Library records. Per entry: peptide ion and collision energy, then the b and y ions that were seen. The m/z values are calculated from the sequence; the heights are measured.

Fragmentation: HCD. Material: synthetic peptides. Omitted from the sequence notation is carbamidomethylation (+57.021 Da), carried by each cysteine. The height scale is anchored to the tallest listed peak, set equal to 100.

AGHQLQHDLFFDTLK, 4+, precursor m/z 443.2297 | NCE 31
147.113		12 y_1
260.197		9 y_2
266.125		6 b_3
296.475		1 b_8(3+)
361.245		13 y_3
386.696		5 b_7(2+)
394.183		3 b_4
444.210		100 b_8(2+)
476.271		24 y_4
500.752		33 b_9(2+)
507.267		4 b_5
574.286		8 b_10(2+)
623.340		11 y_5
635.326		6 b_6
772.385		1 b_7
887.412		4 b_8
1000.496		3 b_9

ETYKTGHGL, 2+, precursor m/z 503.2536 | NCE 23
132.102		2 y_1
189.123		35 y_2
231.098		41 b_2
306.677		4 y_6(2+)
326.182		13 y_3
383.204		17 y_4
388.208		43 y_7(2+)
394.161		5 b_3
409.196		50 b_7(2+)
437.706		68 b_8(2+)
438.732		41 y_8(2+)
484.251		63 y_5
522.256		4 b_4
612.346		49 y_6
623.304		5 b_5
680.325		4 b_6
775.410		100 y_7
817.384		24 b_7
874.405		3 b_8
876.457		10 y_8

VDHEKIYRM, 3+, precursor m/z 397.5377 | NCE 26
215.103		6 b_2
291.657		4 y_4(2+)
305.153		1 b_5(2+)
306.159		2 y_2
352.162		3 b_3
355.705		2 y_5(2+)
361.695		4 b_6(2+)
420.226		2 y_6(2+)
469.223		31 y_3
488.755		44 y_7(2+)
521.277		2 b_8(2+)
546.269		100 y_8(2+)
582.307		14 y_4
609.299		4 b_5
710.402		11 y_5
839.444		13 y_6

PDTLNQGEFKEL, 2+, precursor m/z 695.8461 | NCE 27
132.102		6 y_1
213.087		49 b_2
261.145		13 y_2
314.135		57 b_3
389.239		36 y_3
427.219		19 b_4
536.308		31 y_4
539.282		3 y_9(2+)
541.262		22 b_5
565.777		4 b_10(2+)
589.806		3 y_10(2+)
630.299		100 b_11(2+)
665.350		6 y_5
669.320		25 b_6
722.372		32 y_6
726.342		3 b_7
850.430		11 y_7
855.384		22 b_8
964.473		39 y_8
1002.453		24 b_9
1077.557		15 y_9
1130.548		16 b_10
1178.605		27 y_10
1259.590		3 b_11
1293.632		22 y_11

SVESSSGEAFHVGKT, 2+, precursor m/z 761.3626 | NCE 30
187.108		100 b_2
248.160		9 y_2
305.182		43 y_3
316.150		42 b_3
403.182		12 b_4
404.250		24 y_4
473.243		2 y_9(2+)
490.214		2 b_5
516.759		5 y_10(2+)
541.309		36 y_5
560.275		9 y_11(2+)
603.791		20 y_12(2+)
609.275		2 b_12(2+)
668.312		38 y_13(2+)
688.378		17 y_6
701.833		3 b_14(2+)
717.847		4 y_14(2+)
759.415		23 y_7
763.310		3 b_8
834.348		4 b_9
888.457		8 y_8
945.479		37 y_9
981.416		3 b_10
1032.511		46 y_10
1118.475		14 b_11
1119.543		41 y_11
1206.575		59 y_12
1217.543		18 b_12
1274.565		4 b_13
1335.618		41 y_13